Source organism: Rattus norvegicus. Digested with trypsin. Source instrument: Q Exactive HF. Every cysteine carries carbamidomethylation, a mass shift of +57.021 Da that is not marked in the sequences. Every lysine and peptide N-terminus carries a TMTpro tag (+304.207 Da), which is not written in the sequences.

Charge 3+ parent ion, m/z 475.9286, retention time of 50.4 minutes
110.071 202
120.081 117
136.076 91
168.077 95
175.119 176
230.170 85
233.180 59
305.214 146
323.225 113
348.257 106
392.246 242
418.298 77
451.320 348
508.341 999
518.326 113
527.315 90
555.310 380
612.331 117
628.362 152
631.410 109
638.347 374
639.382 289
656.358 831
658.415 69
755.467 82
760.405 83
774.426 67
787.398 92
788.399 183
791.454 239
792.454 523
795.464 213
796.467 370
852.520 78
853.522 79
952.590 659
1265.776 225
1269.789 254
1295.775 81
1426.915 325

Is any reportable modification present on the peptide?
No, none.

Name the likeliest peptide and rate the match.
SYTMMGK, probability 99%

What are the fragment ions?
ion	m/z
y(1)	451.32
y(2)	508.34
y(3)	639.38
b(1)	392.25
b(2)	555.31
b(3)	656.36
b(4)	787.40
b(3)-H2O	638.35
a(2)	527.32
a(3)	628.36
imm(Y)	136.08
intact tag	305.21

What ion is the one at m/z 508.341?
m/z 508.341 is identified as y(2), representing the last 2 residues (GK), charge 1+.

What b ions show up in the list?
b1, b2, b3 and b4.